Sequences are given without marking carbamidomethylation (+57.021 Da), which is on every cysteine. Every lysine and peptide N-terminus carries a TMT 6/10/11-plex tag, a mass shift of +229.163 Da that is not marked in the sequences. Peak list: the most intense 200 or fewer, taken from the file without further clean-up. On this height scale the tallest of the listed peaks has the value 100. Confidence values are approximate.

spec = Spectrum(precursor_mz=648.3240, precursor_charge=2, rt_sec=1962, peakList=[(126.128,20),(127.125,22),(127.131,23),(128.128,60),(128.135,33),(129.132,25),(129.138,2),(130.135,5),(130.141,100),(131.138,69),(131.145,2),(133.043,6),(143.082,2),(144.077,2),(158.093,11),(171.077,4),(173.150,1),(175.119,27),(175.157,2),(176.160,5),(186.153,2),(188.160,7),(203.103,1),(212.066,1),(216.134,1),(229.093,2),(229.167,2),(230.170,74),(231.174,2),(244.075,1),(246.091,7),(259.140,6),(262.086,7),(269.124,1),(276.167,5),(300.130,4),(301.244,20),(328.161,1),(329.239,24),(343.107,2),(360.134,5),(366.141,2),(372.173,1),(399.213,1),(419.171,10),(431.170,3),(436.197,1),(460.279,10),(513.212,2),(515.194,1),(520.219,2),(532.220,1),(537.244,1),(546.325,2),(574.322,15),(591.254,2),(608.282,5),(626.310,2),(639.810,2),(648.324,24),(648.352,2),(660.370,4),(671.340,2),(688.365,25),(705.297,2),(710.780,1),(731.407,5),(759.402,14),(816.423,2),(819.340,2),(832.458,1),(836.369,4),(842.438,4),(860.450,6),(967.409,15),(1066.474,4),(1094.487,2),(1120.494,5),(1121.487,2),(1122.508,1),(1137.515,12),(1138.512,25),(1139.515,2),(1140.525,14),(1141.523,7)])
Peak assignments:
* 175.119 = y1 +R
* 276.167 = y2 +T
* 436.197 = y3 +C
* 537.244 = y4 +T
* 269.124 = y4 2+
* 608.282 = y5 +A
* 836.369 = y7 +NN
* 967.409 = y8 +M
* 329.239 = b1 +V
* 460.279 = b2 +M
* 574.322 = b3 +N
* 688.365 = b4 +N
* 759.402 = b5 +A
* 860.450 = b6 +T
* 158.093 = y1-NH3
* 259.140 = y2-NH3
* 419.171 = y3-NH3
* 520.219 = y4-NH3
* 591.254 = y5-NH3
* 705.297 = y6-NH3
* 819.340 = y7-NH3
* 671.340 = b4-NH3
* 842.438 = b6-H2O
* 301.244 = a1
* 546.325 = a3
* 660.370 = a4
* 731.407 = a5
* 832.458 = a6
* 639.810 = p-NH3 2+
* 648.324 = p 2+
* 229.093 = NN internal
* 244.075 = TC-H2O internal
* 246.091 = MN internal
* 262.086 = TC internal
* 300.130 = NNA internal
* 360.134 = MNN internal
* 431.170 = MNNA internal
* 133.043 = imm. C(cam)
* 230.170 = tag ion
* 126.128 = reporter ion
* 127.125 = reporter ion
* 127.131 = reporter ion
* 128.128 = reporter ion
* 128.135 = reporter ion
* 129.132 = reporter ion
* 129.138 = reporter ion
* 130.135 = reporter ion
* 130.141 = reporter ion
* 131.138 = reporter ion
* 131.145 = reporter ion
* 231.174 = tag ion isotope
Suggested sequence: VMNNATCTR (confident, 99%)
Modified residues: only the fixed ones; Theoretical neutral mass: 1294.6325 Da; Precursor error: +0.7 ppm; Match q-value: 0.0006; Taxon: Mus musculus; Precursor neutral mass: 1294.633 Da; Cleavage: one end was not made by the enzyme

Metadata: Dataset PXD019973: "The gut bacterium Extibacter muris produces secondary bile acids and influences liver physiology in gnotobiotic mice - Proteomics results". The sample is from Mus musculus. Recorded for this sample: material: liver. Protease for the digest: trypsin. Analysis was carried out on Q Exactive HF.